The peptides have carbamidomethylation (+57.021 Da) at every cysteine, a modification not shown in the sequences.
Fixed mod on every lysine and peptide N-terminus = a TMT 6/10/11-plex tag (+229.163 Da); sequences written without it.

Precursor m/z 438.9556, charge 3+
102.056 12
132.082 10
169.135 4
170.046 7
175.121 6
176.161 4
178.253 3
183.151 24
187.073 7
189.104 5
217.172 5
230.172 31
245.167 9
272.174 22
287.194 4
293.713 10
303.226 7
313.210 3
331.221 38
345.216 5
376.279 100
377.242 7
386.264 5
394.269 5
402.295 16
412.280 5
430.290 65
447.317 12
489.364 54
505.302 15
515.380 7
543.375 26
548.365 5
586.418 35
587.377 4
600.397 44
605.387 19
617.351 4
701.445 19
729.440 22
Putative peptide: TVIGEPIK - near certain, 99%
Modified residues: only the fixed ones
Chemical formula: C55[13C]8H109N11[15N]2O16
Calculated monoisotopic mass: 1313.8324 Da
Precursor error: +9.5 ppm
Share of listed intensity explained: 73%
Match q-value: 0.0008
Organism: Desulfitobacterium hafniense
Stretches of unproven order: none
Peak identities: 102.056 imm(E), 187.073 int. GE, 230.172 cleaved tag, 293.713 y3^2+, 303.226 a1, 331.221 b1, 376.279 y1, 402.295 a2, 412.280 b2-H2O, 430.290 b2, 489.364 y2, 515.380 a3, 543.375 b3, 586.418 y3, 600.397 b4, 701.445 a5, 729.440 b5

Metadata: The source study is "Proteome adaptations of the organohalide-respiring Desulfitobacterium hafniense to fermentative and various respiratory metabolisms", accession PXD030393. The biological source of the sample is Desulfitobacterium hafniense DCB-2. Recorded for this sample: strain: DCB-2; material: cells; extract: OFF-Gel peptide fraction; fraction: 06. Enzyme: trypsin. The peptide ions were fragmented by HCD; the mass spectrometer was Orbitrap Fusion Lumos.